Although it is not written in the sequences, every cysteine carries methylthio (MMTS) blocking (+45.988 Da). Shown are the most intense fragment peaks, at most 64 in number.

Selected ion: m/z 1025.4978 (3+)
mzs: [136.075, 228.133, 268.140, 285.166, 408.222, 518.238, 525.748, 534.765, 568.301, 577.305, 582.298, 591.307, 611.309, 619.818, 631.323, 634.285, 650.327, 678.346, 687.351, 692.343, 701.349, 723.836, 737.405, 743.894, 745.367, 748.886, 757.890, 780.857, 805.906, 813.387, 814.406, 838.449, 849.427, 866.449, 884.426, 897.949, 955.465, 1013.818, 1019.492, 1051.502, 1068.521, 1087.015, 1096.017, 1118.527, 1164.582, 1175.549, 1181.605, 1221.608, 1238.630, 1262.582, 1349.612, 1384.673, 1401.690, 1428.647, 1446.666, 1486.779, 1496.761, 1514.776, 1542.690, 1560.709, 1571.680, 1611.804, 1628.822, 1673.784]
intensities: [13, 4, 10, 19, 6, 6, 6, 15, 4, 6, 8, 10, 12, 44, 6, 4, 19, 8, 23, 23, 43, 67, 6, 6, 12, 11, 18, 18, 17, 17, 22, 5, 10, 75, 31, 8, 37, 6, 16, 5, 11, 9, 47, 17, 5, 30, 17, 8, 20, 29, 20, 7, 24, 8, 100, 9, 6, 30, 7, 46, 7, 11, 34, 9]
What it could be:
1) QRPGQGLEW[Oxidation]IGRIAPGSGSTYYNEM[Oxidation]FK (confidence 35%)
Precursor neutral mass: 3073.472 Da
Fragment annotation: {"136.075": "Y immonium", "268.140": "b2-NH3", "285.166": "b2", "534.765": "b9 2+", "582.298": "b10-H2O 2+", "591.307": "b10 2+", "611.309": "b11-NH3 2+", "619.818": "b11 2+", "737.405": "b7", "838.449": "b15 2+", "849.427": "b8-NH3", "866.449": "b8", "1019.492": "p-H2O 3+", "1051.502": "b9-NH3", "1068.521": "b9", "1096.017": "y19-H2O 2+", "1164.582": "b10-NH3", "1181.605": "b10", "1221.608": "b11-NH3", "1238.630": "b11"}

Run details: Proteolysis: trypsin. Instrument of acquisition: LTQ Orbitrap Elite.